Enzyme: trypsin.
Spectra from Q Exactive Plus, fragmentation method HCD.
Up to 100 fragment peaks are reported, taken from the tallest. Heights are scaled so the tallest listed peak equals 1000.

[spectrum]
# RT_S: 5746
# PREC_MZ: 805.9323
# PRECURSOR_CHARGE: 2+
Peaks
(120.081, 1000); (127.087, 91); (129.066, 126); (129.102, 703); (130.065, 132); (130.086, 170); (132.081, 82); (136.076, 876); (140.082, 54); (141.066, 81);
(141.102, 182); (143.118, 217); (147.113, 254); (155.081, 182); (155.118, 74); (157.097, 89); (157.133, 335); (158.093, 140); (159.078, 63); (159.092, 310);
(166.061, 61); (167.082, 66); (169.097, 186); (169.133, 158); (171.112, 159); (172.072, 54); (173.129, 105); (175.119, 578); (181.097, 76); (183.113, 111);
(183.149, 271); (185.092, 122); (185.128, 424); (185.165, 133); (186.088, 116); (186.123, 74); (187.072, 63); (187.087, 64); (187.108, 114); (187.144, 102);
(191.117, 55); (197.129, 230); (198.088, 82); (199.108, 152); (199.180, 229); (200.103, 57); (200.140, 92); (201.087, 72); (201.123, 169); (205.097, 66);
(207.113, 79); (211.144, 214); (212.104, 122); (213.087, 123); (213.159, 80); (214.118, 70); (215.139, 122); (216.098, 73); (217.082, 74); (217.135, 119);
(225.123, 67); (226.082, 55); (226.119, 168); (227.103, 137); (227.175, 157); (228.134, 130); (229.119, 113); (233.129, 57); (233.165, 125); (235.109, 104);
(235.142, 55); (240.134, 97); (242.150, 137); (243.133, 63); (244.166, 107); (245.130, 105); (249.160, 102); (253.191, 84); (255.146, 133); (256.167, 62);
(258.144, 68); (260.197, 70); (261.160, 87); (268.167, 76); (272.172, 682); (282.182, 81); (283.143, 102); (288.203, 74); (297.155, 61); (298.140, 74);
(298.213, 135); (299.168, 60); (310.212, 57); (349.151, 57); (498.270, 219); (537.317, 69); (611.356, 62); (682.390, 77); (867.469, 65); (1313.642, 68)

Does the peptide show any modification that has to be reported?
Negative.

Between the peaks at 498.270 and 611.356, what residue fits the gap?
For a gap of 113.086, the match is leucine or isoleucine (L/I), with residue mass 113.084.

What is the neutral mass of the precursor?
1609.850 Da, which is the difference m/z − 1.00728 multiplied by 2.

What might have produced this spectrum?
- LAILDSMNAALPEPR [confident]

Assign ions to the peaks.
y1: 175.119
y2: 272.172
y4: 498.270
y5: 611.356
y6: 682.390
y8: 867.469
y12: 1313.642
b2: 185.128
b3: 298.213
y1-NH3: 158.093
y2-NH3: 255.146
a2: 157.133

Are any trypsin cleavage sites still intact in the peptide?
No.

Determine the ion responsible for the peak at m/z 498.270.
m/z 498.270, ion y4, the last 4 residues (PEPR), charge 1+.